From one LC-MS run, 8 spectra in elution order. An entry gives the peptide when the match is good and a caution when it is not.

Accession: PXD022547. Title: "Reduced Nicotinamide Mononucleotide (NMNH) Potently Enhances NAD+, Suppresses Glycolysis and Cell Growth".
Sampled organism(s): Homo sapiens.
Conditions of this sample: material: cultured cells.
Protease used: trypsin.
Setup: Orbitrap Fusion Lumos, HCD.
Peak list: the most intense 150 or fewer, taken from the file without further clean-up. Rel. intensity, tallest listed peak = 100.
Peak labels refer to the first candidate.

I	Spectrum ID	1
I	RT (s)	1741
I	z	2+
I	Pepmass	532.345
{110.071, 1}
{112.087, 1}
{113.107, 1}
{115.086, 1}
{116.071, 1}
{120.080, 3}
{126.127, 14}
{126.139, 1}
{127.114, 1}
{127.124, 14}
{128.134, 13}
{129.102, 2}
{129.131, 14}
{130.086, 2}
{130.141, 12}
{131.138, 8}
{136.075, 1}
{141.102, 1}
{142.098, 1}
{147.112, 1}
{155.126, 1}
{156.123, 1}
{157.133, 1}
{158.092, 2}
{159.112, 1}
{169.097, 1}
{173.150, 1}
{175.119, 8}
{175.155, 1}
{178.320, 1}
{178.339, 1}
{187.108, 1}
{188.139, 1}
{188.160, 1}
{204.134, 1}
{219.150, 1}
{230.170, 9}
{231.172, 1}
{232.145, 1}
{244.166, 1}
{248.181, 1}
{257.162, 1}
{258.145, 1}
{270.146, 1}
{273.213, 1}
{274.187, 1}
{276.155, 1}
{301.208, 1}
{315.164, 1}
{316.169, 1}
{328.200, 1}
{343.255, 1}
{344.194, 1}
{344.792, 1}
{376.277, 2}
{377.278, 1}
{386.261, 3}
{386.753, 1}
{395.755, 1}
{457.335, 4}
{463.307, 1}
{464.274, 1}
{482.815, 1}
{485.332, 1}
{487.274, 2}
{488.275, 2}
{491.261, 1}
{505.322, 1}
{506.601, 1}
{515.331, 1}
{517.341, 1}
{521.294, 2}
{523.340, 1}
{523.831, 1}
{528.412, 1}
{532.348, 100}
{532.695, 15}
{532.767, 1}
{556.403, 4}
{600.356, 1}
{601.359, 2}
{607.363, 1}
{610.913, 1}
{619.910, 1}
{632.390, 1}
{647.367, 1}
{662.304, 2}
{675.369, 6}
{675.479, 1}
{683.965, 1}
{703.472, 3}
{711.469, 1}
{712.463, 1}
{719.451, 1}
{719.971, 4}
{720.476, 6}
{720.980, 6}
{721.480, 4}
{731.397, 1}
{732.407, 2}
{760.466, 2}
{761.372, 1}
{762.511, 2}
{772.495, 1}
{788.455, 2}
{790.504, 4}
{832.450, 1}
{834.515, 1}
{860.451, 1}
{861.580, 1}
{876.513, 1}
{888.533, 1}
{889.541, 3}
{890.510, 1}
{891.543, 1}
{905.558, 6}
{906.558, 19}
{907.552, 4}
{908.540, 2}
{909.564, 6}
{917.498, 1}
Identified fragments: 175.119 = y1 +R, 274.187 = y2 +V, 607.363 = y5 +VFS, 482.815 = y6++ +K[TMT6plex], 457.335 = b2 +VK[TMT6plex], 556.403 = b3 +V, 703.472 = b4 +F, 790.504 = b5 +S, 395.755 = b5++, 158.092 = y1-NH3, 257.162 = y2-NH3, 344.194 = y3-NH3, 491.261 = y4-NH3, 772.495 = b5-H2O, 386.753 = b5-H2O++, 528.412 = a3, 675.479 = a4, 762.511 = a5, 523.340 = prec-H2O++, 523.831 = prec-NH3++, 532.348 = prec++, 112.087 = Imm-R-NH3, 120.080 = Imm-F, 230.170 = tag ion, 126.127 = reporter, 127.124 = reporter, 128.134 = reporter, 129.131 = reporter, 130.141 = reporter, 131.138 = reporter, 231.172 = tag ion 13C
Sequence: VK[TMT6plex]VFSVR [98%]
Mods: a TMT 6/10/11-plex tag on K2
Precursor neutral mass: 1062.675 Da

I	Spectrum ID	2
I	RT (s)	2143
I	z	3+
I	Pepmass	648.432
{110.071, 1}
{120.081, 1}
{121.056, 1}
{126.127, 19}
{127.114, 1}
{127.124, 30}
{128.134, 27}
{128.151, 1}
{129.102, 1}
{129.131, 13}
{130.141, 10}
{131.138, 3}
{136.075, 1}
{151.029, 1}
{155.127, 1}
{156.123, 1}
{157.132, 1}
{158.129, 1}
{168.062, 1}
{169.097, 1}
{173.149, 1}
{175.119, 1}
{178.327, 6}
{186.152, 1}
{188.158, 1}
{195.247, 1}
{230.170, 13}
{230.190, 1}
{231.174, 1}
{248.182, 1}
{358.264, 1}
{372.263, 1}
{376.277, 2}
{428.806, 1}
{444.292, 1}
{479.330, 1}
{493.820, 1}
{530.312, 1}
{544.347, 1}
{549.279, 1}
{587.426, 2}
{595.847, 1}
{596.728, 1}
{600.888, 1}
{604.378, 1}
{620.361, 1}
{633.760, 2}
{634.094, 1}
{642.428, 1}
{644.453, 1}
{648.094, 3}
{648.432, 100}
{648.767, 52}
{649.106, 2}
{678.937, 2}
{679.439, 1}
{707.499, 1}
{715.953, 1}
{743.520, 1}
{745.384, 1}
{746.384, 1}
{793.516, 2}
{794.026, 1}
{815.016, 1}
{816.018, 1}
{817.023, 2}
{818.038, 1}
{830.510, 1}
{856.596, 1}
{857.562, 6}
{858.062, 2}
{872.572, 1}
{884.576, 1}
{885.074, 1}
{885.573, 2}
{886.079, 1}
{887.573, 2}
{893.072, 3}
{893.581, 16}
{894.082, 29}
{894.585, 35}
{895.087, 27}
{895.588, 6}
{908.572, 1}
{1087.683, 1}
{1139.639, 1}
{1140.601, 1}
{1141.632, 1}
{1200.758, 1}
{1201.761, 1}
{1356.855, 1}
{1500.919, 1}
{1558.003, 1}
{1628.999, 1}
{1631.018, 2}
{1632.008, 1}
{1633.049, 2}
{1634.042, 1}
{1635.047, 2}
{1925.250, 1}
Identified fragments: 376.277 = y1 +K[TMT6plex], 530.312 = y3 +D[Dehydrated]G, 887.573 = y4 +K[TMT6plex], 444.292 = y4++, 493.820 = y5++ +V, 1087.683 = y6 +T, 544.347 = y6++, 1200.758 = y7 +I, 600.888 = y7++, 1356.855 = y9 +GV, 678.937 = y9++, 587.426 = b1 +[TMT6plex]-K[TMT6plex], 644.453 = b2 +G, 743.520 = b3 +V, 372.263 = b3++, 856.596 = b4 +I, 428.806 = b4++, 479.330 = b5++ +T, 707.499 = b7++ +VK[TMT6plex], 358.264 = y1-H2O, 642.428 = prec-H2O+++, 648.432 = prec+++, 230.170 = tag ion, 126.127 = reporter, 127.124 = reporter, 128.134 = reporter, 129.131 = reporter, 130.141 = reporter, 131.138 = reporter, 231.174 = tag ion 13C, 648.767 = prec+++ 13C, 649.106 = prec+++ 13C2, 679.439 = y9++ 13C, 1201.761 = y7 13C
Sequence: [TMT6plex]-K[TMT6plex]GVITVK[TMT6plex]D[Dehydrated]GK[TMT6plex] [40%]
Precursor neutral mass: 1942.274 Da

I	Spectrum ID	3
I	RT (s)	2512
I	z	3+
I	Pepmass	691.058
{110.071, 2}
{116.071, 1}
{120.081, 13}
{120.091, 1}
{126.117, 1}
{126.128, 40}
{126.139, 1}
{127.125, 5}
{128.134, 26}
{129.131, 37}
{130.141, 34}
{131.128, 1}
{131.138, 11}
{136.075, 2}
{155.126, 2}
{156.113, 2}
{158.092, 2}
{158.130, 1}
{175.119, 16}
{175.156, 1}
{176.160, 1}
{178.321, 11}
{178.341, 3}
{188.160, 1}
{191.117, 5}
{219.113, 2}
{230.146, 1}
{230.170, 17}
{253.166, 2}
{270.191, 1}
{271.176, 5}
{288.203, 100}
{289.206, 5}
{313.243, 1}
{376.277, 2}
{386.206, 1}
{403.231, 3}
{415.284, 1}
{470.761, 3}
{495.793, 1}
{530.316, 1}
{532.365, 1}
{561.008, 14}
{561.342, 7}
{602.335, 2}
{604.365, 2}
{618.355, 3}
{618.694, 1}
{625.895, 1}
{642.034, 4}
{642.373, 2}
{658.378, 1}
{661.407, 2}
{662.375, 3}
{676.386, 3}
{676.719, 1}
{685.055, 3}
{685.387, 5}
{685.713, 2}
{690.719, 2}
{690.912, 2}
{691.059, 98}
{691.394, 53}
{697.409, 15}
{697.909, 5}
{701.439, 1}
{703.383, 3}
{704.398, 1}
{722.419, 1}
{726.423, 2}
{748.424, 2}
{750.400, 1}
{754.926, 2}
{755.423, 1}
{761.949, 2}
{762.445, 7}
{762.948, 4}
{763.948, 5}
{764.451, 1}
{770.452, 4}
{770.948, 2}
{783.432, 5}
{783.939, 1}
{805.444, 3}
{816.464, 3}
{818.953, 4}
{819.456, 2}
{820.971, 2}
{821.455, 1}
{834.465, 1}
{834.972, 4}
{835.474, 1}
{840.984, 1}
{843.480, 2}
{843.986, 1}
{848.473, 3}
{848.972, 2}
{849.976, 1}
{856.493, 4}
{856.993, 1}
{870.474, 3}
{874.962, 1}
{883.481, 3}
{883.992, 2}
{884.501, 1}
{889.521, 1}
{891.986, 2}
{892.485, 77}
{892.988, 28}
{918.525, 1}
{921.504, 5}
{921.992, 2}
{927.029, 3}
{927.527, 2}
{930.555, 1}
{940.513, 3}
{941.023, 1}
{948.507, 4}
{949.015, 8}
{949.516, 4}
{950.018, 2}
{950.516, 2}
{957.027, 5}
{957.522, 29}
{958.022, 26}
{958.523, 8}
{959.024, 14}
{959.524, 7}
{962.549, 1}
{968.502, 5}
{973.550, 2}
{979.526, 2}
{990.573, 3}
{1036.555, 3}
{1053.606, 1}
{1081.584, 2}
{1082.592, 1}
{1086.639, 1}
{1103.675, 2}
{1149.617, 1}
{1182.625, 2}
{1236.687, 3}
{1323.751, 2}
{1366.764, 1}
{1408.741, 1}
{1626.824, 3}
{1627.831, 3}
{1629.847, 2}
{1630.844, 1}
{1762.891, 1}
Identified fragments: 175.119 = y1 +R, 288.203 = y2 +L, 403.231 = y3 +D, 889.521 = y5 +K[TMT6plex]E, 990.573 = y6 +T, 495.793 = y6++, 1103.675 = y7 +L, 1323.751 = y9 +GY, 662.375 = y9++, 927.029 = y12++ +GDK[TMT6plex], 618.355 = y12+++, 962.549 = y13++ +A, 642.034 = y13+++, 219.113 = b2 +FA, 748.424 = b5 +GDK[TMT6plex], 805.444 = b6 +G, 968.502 = b7 +Y, 1081.584 = b8 +L, 1182.625 = b9 +T, 770.452 = b10++ +K[TMT6plex], 834.972 = b11++ +E, 892.485 = b12++ +D, 949.015 = b13++ +L, 158.092 = y1-NH3, 270.191 = y2-H2O, 271.176 = y2-NH3, 386.206 = y3-NH3, 973.550 = y6-NH3, 1086.639 = y7-NH3, 918.525 = y12-NH3++, 761.949 = b10-NH3++, 883.481 = b12-H2O++, 940.513 = b13-NH3++, 191.117 = a2, 685.055 = prec-H2O+++, 691.059 = prec+++, 415.284 = int(K[TMT6plex]G), 530.316 = int(GDK[TMT6plex]), 602.335 = int(K[TMT6plex]ED), 701.439 = int(LTK[TMT6plex]E), 703.383 = int(TK[TMT6plex]ED), 120.081 = Imm-F, 136.075 = Imm-Y, 230.170 = tag ion, 126.117 = reporter, 126.128 = reporter, 127.125 = reporter, 128.134 = reporter, 129.131 = reporter, 130.141 = reporter, 131.138 = reporter, 289.206 = y2 13C, 618.694 = y12+++ 13C, 642.373 = y13+++ 13C, 685.387 = prec-H2O+++ 13C, 691.394 = prec+++ 13C, 770.948 = b10++ 13C, 835.474 = b11++ 13C, 892.988 = b12++ 13C, 927.527 = y12++ 13C, 941.023 = b13-NH3++ 13C, 949.516 = b13++ 13C, 950.018 = b13++ 13C2, 950.516 = b13++ 13C3, 1082.592 = b8 13C
Sequence: FAGDK[TMT6plex]GYLTK[TMT6plex]EDLR [99%]
Mods: a TMT 6/10/11-plex tag on K5 and a TMT 6/10/11-plex tag on K10
Precursor neutral mass: 2070.152 Da

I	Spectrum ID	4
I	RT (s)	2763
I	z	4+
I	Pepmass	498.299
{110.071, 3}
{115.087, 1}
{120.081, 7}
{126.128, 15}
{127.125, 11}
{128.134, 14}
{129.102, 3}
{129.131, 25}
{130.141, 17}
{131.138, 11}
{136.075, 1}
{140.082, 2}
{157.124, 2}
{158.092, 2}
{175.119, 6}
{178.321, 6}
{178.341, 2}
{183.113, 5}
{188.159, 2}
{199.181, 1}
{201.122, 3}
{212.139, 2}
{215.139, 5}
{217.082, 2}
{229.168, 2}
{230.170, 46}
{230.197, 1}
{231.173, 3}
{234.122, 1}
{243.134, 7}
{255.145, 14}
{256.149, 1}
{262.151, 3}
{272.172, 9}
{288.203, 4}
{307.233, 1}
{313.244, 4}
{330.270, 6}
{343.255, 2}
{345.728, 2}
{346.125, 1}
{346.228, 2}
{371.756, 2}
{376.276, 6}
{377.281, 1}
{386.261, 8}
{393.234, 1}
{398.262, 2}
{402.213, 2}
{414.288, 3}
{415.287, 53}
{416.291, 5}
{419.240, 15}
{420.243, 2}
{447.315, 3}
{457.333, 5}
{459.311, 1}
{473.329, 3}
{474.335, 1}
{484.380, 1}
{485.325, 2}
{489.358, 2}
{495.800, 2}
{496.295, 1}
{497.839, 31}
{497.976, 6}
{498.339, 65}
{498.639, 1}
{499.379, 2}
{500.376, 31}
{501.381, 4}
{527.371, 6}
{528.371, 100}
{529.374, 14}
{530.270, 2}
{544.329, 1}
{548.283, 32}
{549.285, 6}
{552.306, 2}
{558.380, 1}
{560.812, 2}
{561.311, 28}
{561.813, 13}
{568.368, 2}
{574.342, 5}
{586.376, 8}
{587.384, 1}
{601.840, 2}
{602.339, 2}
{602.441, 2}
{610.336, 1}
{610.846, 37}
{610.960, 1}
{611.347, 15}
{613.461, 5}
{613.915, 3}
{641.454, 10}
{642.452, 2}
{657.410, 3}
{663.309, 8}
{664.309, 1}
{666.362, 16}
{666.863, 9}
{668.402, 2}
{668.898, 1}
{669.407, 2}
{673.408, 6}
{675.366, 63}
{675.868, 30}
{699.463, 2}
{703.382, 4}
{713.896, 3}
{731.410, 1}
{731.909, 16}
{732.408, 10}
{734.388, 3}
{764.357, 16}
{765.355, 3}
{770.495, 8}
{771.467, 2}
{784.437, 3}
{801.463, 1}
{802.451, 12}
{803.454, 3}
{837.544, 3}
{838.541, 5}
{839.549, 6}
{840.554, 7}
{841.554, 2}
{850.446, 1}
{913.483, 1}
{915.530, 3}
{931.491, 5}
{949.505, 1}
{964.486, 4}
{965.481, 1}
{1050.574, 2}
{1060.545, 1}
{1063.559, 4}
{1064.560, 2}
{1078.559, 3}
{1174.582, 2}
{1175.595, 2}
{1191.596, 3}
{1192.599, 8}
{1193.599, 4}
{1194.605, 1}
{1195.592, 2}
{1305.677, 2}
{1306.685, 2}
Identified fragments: 175.119 = y1 +R, 272.172 = y2 +P, 419.240 = y3 +F, 548.283 = y4 +E, 663.309 = y5 +D, 764.357 = y6 +T, 561.311 = y7++ +K[TMT6plex], 610.846 = y8++ +V, 675.366 = y9++ +E, 731.909 = y10++ +I, 415.287 = b2 +K[TMT6plex]G, 528.371 = b3 +L, 641.454 = b4 +I, 770.495 = b5 +E, 613.915 = b7++ +VK[TMT6plex], 158.092 = y1-NH3, 255.145 = y2-NH3, 402.213 = y3-NH3, 530.270 = y4-H2O, 552.306 = y7-H2O++, 601.840 = y8-H2O++, 666.362 = y9-H2O++, 398.262 = b2-NH3, 330.270 = a1, 500.376 = a3, 613.461 = a4, 215.139 = int(IE-CO), 217.082 = int(TD), 243.134 = int(IE), 346.125 = int(TDE), 457.333 = int(VK[TMT6plex]), 459.311 = int(K[TMT6plex]T), 558.380 = int(VK[TMT6plex]T), 568.368 = int(EVK[TMT6plex]-H2O), 574.342 = int(K[TMT6plex]TD), 586.376 = int(EVK[TMT6plex]), 673.408 = int(VK[TMT6plex]TD), 699.463 = int(IEVK[TMT6plex]), 703.382 = int(K[TMT6plex]TDE), 120.081 = Imm-F, 230.170 = tag ion, 126.128 = reporter, 127.125 = reporter, 128.134 = reporter, 129.131 = reporter, 130.141 = reporter, 131.138 = reporter, 231.173 = tag ion 13C, 256.149 = y2-NH3 13C, 416.291 = b2 13C, 420.243 = y3 13C, 501.381 = a3 13C, 529.374 = b3 13C, 549.285 = y4 13C, 561.813 = y7++ 13C, 587.384 = int(EVK[TMT6plex]) 13C, 602.339 = y8-H2O++ 13C, 611.347 = y8++ 13C, 642.452 = b4 13C, 664.309 = y5 13C, 666.863 = y9-H2O++ 13C, 675.868 = y9++ 13C, 732.408 = y10++ 13C, 765.355 = y6 13C
Sequence: K[TMT6plex]GLIEVK[TMT6plex]TDEFPR [99%]
Mods: a TMT 6/10/11-plex tag on K1 and a TMT 6/10/11-plex tag on K7
Precursor neutral mass: 1989.167 Da

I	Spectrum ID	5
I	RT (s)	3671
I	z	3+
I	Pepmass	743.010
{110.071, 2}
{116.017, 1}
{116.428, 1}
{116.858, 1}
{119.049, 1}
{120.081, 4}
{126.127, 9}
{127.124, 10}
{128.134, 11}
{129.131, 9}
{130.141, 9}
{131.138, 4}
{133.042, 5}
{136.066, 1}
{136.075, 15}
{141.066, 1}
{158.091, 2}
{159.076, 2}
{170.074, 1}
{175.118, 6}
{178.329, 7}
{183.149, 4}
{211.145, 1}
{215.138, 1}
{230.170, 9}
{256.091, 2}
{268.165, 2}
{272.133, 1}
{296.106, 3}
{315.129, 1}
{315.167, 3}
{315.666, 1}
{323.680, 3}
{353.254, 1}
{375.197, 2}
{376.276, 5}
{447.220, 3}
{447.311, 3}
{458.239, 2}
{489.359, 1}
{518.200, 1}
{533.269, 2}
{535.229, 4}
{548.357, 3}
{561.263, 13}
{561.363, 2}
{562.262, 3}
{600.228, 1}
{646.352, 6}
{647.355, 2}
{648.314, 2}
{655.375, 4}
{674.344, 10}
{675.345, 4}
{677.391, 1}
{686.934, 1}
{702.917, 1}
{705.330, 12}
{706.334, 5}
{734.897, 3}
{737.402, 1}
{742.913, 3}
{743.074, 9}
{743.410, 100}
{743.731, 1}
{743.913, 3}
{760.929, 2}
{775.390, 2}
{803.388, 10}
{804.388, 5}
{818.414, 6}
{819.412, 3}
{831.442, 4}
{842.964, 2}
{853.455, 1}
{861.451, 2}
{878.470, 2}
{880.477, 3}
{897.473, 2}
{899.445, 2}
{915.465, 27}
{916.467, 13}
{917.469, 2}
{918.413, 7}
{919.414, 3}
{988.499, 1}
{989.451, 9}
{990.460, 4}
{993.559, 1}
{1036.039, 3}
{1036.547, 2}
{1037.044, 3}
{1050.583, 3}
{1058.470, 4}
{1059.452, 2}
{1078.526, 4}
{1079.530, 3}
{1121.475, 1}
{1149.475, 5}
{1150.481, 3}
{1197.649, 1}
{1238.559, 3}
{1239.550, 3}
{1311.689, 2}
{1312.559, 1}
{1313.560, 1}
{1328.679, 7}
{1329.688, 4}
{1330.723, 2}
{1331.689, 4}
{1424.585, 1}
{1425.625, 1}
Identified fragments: 175.118 = y1 +R, 375.197 = y3 +AE, 535.229 = y4 +C[Carbamidomethyl], 648.314 = y5 +I, 705.330 = y6 +G, 818.414 = y7 +L, 915.465 = y8 +P, 458.239 = y8++, 1078.526 = y9 +Y, 1238.559 = y10 +C[Carbamidomethyl], 447.220 = b2 +[TMT6plex]-GC[Carbamidomethyl], 561.263 = b3 +N, 674.344 = b4 +I, 803.388 = b5 +E, 918.413 = b6 +N[Deamidated], 989.451 = b7 +A, 1149.475 = b8 +C[Carbamidomethyl], 1312.559 = b9 +Y, 158.091 = y1-NH3, 518.200 = y4-NH3, 533.269 = a3, 646.352 = a4, 775.390 = a5, 183.149 = int(PL-CO), 211.145 = int(PL), 268.165 = int(PLG), 133.042 = Imm-C(cam), 136.075 = Imm-Y, 230.170 = tag ion, 126.127 = reporter, 127.124 = reporter, 128.134 = reporter, 129.131 = reporter, 130.141 = reporter, 131.138 = reporter, 562.262 = b3 13C, 647.355 = a4 13C, 675.345 = b4 13C, 706.334 = y6 13C, 804.388 = b5 13C, 819.412 = y7 13C, 916.467 = y8 13C, 917.469 = y8 13C2, 919.414 = b6 13C, 990.460 = b7 13C, 1079.530 = y9 13C, 1150.481 = b8 13C, 1313.560 = b9 13C
Sequence: [TMT6plex]-GC[Carbamidomethyl]NIEN[Deamidated]AC[Carbamidomethyl]YPLGIC[Carbamidomethyl]AER [99%]
Mods: a TMT 6/10/11-plex tag on the N-terminus, carbamidomethylation on C2, deamidation on N6, carbamidomethylation on C8 and carbamidomethylation on C14
Precursor neutral mass: 2226.008 Da

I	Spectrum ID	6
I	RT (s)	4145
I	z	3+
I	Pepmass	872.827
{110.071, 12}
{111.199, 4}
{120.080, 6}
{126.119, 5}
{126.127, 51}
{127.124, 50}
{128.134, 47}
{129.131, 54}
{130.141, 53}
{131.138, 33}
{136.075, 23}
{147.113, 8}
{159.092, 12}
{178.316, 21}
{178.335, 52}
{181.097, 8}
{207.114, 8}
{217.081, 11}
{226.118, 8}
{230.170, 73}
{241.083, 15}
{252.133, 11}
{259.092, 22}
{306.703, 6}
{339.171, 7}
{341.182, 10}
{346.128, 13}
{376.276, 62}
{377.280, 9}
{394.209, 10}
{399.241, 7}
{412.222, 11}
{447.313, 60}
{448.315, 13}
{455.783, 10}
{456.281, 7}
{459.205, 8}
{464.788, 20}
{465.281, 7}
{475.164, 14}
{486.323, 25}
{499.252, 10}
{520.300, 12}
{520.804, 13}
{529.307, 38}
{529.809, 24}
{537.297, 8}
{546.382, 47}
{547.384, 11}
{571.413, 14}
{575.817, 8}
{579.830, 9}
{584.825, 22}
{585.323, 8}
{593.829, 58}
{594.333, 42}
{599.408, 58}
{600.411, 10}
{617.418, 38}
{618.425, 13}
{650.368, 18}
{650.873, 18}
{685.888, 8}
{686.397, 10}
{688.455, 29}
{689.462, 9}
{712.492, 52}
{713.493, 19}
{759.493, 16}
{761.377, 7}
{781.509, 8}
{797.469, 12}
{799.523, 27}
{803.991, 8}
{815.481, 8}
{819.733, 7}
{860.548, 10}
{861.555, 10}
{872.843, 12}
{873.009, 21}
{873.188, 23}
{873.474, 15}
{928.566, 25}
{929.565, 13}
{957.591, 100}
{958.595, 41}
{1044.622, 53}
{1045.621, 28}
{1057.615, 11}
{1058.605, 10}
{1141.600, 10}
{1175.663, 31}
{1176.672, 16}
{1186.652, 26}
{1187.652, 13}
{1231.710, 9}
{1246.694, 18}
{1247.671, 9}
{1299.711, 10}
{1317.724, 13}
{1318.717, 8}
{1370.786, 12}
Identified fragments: 376.276 = y1 +K[TMT6plex], 447.313 = y2 +A, 546.382 = y3 +V, 617.418 = y4 +A, 688.455 = y5 +A, 759.493 = y6 +A, 860.548 = y7 +T, 957.591 = y8 +P, 1044.622 = y9 +S, 1175.663 = y10 +M, 1246.694 = y11 +A, 486.323 = b3 +K[TMT6plex]GA, 599.408 = b4 +I, 712.492 = b5 +L, 799.523 = b6 +S, 928.566 = b7 +E, 464.788 = b7++, 1057.615 = b8 +E, 529.307 = b8++, 1186.652 = b9 +E, 593.829 = b9++, 650.368 = b10++ +L, 1370.786 = b11 +A, 685.888 = b11++, 579.830 = y10-NH3++, 781.509 = b6-H2O, 455.783 = b7-H2O++, 520.300 = b8-H2O++, 584.825 = b9-H2O++, 571.413 = a4, 217.081 = int(SE), 241.083 = int(EE-H2O), 259.092 = int(EE), 341.182 = int(PTAA), 412.222 = int(PTAAA), 459.205 = int(LSEE), 475.164 = int(SEEE), 230.170 = tag ion, 126.119 = reporter, 126.127 = reporter, 127.124 = reporter, 128.134 = reporter, 129.131 = reporter, 130.141 = reporter, 131.138 = reporter, 377.280 = y1 13C, 448.315 = y2 13C, 456.281 = b7-H2O++ 13C, 520.804 = b8-H2O++ 13C, 529.809 = b8++ 13C, 547.384 = y3 13C, 585.323 = b9-H2O++ 13C, 594.333 = b9++ 13C, 600.411 = b4 13C, 618.425 = y4 13C, 650.873 = b10++ 13C, 689.462 = y5 13C, 713.493 = b5 13C, 861.555 = y7 13C, 929.565 = b7 13C, 958.595 = y8 13C, 1045.621 = y9 13C, 1176.672 = y10 13C, 1187.652 = b9 13C
Sequence: K[TMT6plex]GAILSEEELAAMSPTAAAVAK[TMT6plex] [65%]; [TMT6plex]-KGAILSEEELAAMSPTAAAVAK[TMT6plex] [30%]
The fragments leave the site open.
Precursor neutral mass: 2615.459 Da

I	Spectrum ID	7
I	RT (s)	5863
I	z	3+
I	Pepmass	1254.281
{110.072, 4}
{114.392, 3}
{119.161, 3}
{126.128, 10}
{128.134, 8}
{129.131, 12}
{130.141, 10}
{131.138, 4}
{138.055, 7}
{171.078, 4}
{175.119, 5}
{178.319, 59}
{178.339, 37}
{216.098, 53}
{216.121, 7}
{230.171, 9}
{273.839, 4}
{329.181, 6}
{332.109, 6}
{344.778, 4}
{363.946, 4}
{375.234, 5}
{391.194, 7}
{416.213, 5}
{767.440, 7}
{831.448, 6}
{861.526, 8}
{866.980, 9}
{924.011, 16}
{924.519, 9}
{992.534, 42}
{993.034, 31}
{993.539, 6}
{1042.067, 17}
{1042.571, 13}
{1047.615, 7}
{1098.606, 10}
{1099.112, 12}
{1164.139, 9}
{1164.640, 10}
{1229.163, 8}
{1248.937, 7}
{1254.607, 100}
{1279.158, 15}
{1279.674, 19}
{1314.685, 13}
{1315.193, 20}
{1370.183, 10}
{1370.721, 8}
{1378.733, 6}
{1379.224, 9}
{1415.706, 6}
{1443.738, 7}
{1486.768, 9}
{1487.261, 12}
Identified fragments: 175.119 = y1 +R, 375.234 = y3 +TV, 861.526 = y5 +K[TMT6plex]E, 1047.615 = y7 +SV, 767.440 = y11++, 831.448 = y12++ +Q, 866.980 = y13++ +A, 924.011 = y14++ +N, 992.534 = y15++ +H, 1042.067 = y16++ +V, 1098.606 = y17++ +L, 1164.139 = y18++ +M, 1279.158 = y20++ +TE, 1314.685 = y21++ +A, 1378.733 = y22++ +Q, 1486.768 = y24++ +SE, 216.098 = b2 +TN, 329.181 = b3 +I, 416.213 = b4 +S, 1370.183 = y22-NH3++, 332.109 = int(SDE), 110.072 = Imm-H, 230.171 = tag ion, 126.128 = reporter, 128.134 = reporter, 129.131 = reporter, 130.141 = reporter, 131.138 = reporter, 924.519 = y14++ 13C, 993.034 = y15++ 13C, 993.539 = y15++ 13C2, 1042.571 = y16++ 13C, 1099.112 = y17++ 13C, 1164.640 = y18++ 13C, 1315.193 = y21++ 13C, 1379.224 = y22++ 13C, 1487.261 = y24++ 13C
Sequence: TNISDEESEQATEMLVHNAQNLMQSVK[TMT6plex]ETVR [99%]
Mods: a TMT 6/10/11-plex tag on K27
Precursor neutral mass: 3759.821 Da

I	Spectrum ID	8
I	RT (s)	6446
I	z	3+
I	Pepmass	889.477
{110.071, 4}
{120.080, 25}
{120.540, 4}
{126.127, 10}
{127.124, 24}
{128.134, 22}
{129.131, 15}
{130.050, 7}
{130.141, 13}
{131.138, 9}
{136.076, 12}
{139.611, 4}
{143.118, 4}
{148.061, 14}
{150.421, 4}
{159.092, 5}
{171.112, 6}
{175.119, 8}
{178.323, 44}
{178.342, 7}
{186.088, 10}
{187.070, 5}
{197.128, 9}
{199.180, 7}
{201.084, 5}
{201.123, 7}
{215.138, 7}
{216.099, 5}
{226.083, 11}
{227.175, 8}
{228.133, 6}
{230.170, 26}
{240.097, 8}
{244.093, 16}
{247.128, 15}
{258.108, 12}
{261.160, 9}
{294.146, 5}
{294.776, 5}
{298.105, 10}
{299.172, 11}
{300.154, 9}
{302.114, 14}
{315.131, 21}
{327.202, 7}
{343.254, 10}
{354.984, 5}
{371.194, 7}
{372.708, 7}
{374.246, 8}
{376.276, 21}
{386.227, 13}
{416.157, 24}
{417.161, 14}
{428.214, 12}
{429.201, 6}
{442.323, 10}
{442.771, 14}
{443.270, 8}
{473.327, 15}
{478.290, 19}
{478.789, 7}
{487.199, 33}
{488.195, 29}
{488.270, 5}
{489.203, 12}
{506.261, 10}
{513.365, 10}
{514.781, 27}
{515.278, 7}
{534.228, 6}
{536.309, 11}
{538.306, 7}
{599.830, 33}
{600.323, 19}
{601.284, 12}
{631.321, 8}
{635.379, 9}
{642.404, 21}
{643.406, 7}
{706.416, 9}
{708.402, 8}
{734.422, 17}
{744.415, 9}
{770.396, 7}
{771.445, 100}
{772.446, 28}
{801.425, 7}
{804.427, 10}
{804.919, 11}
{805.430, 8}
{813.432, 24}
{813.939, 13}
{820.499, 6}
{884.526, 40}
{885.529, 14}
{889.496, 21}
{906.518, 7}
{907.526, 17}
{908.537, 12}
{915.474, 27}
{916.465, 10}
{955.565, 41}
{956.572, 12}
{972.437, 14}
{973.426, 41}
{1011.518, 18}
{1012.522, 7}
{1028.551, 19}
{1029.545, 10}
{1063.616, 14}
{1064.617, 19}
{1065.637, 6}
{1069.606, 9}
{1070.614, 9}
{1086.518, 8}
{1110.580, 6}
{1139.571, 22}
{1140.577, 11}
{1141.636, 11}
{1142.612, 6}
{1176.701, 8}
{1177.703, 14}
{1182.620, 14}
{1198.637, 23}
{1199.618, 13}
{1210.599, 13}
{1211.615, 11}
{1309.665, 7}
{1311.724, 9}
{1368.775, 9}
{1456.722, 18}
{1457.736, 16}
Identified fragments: 175.119 = y1 +R, 973.426 = y8, 1086.518 = y9 +I, 631.321 = b4, 744.415 = b5 +L, 801.425 = b6 +G, 915.474 = b7 +N, 1028.551 = b8 +I, 1141.636 = b9 +L, 1368.775 = b11 +LN, 1011.518 = b8-NH3, 230.170 = tag ion, 126.127 = reporter, 127.124 = reporter, 128.134 = reporter, 129.131 = reporter, 130.141 = reporter, 131.138 = reporter, 1012.522 = b8-NH3 13C, 1029.545 = b8 13C
Sequence: [TMT6plex]-ADTNLGNILLNVLIPPN[Deamidated]MPC[Carbamidomethyl]TR [40%]
Precursor neutral mass: 2665.409 Da